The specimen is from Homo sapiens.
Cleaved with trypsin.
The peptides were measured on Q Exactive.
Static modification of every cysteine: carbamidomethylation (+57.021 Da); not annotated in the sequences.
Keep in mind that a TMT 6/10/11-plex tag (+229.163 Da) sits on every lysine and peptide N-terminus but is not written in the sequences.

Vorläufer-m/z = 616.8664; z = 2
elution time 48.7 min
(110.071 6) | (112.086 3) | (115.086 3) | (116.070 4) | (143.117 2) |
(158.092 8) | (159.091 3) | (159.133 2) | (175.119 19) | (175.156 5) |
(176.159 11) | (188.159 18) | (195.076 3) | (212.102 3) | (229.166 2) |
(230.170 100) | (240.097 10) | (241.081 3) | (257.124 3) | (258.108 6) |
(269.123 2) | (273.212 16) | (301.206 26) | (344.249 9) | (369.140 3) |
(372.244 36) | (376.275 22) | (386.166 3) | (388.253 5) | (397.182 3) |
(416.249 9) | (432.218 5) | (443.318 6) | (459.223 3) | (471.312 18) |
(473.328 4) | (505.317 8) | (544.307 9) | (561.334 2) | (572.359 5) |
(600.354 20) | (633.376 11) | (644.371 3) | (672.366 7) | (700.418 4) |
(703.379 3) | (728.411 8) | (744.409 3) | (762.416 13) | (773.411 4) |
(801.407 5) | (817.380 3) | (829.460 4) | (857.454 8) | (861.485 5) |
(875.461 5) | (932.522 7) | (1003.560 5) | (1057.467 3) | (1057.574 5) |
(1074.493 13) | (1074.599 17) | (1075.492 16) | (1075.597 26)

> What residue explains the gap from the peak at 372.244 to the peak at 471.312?
With a residue mass of 99.068, valine (V) matches the gap of 99.068.

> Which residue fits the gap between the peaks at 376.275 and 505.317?
The observed gap, 129.042, agrees with the residue mass of glutamate (E), 129.043.

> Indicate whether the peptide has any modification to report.
No modification to report.

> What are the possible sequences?
AAVEQEK
How sure: 0.99

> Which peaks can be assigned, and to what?
230.170 intact tag; 273.212 a1; 301.206 b1; 344.249 a2; 372.244 b2; 376.275 y1; 443.318 a3; 471.312 b3; 505.317 y2; 572.359 a4; 600.354 b4; 633.376 y3; 700.418 a5; 728.411 b5; 744.409 y4-H2O; 762.416 y4; 829.460 a6; 857.454 b6; 861.485 y5; 932.522 y6
Apparently also in the isolation window: WQQEQER, charge 2, m/z 616.82; its peaks: 175.119 y1; 432.218 y3; 544.307 b2; 672.366 b3; 801.407 b4; 817.380 y6